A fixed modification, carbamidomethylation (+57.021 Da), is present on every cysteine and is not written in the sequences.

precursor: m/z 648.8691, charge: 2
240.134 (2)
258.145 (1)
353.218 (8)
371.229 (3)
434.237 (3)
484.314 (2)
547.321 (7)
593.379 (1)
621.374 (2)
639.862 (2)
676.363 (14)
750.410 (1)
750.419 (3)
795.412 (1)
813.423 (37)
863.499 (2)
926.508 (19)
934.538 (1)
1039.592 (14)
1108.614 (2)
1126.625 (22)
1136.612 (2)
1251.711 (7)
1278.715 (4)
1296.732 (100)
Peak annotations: {"813.423": "y7", "926.508": "y8", "1126.625": "y10", "371.229": "b4", "484.314": "b5", "258.145": "y3-17", "795.412": "y7-18", "1108.614": "y10-18", "353.218": "b4-18", "639.862": "precursor-18^2", "1296.732": "precursor"}
Assignment: IGLSIYDFLAGK
ID confidence: 45%
Next best: IGSLIYDFLAGK (40%)

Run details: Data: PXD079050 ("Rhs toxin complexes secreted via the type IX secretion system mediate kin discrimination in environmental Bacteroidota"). This sample is of Chryseobacterium nematophagum origin. Conditions of this sample: material: culture supernatant (secreted proteins); genotype: wild type; time: overnight culture; extract: TCA precipitation. Peptides were generated by digestion with trypsin. Tandem mass spectra were obtained on timsTOF HT.